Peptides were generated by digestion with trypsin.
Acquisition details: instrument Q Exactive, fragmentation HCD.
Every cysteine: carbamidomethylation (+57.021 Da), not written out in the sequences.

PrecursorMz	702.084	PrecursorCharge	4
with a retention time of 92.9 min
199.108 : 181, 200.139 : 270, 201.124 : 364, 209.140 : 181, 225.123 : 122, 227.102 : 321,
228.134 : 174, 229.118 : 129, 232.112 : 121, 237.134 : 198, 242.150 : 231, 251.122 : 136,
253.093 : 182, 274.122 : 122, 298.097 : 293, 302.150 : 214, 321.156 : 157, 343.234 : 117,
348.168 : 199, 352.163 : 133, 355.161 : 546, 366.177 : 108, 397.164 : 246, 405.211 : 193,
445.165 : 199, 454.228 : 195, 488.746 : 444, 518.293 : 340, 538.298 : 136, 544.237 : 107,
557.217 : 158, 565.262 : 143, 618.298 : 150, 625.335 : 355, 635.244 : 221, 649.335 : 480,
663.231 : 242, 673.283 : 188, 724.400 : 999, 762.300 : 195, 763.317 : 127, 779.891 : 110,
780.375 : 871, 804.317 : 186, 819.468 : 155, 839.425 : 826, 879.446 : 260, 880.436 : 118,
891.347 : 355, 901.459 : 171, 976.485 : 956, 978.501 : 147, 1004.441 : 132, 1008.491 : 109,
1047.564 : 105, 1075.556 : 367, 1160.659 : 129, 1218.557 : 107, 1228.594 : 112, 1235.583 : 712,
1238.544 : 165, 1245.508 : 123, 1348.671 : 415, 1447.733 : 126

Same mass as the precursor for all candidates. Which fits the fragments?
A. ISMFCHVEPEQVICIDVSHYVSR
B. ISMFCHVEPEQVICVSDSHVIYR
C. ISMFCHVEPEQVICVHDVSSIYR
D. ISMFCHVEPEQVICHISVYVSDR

Option C: ISMFCHVEPEQVICVHDVSSIYR. Series b and y, matched ions: 8 for A, 10 for B, 14 for C and 8 for D.

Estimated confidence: almost certain, 99%
Interpreted peaks: 199.11 EP-CO internal | 200.14 QV-CO internal | 201.12 b2+ | 209.14 HV-CO internal | 227.10 EP internal | 228.13 QV internal | 229.12 VE internal | 237.13 HV internal | 253.09 HD internal | 274.12 IC internal | 298.10 CH internal | 321.16 y2-NH3+ | 348.17 HVE-H2O internal | 352.16 VHD internal | 355.16 PEQ internal | 366.18 HVE internal | 397.16 CHV internal | 445.17 FCH internal | 454.23 PEQV internal | 488.75 y8++ | 538.30 y4+ | 544.24 FCHV internal | 618.30 y10++ | 625.34 y5+ | 724.40 y6+ | 779.89 y13-NH3++ | 839.43 y7+ | 901.46 y15++ | 976.49 y8+ | 1004.44 b8+ | 1075.56 y9+ | 1218.56 y10-NH3+ | 1228.59 y20-H2O++ | 1235.58 y10+ | 1348.67 y11+ | 1447.73 y12+
Likely also present: KLPGFPTQDDEVMMLTER/3 at m/z 703.01, with 405.21 y3+ | 518.29 y4+ | 649.34 y5+ | 780.38 y6+ | 879.45 y7+ | 1008.49 y8+ | 1238.54 y10+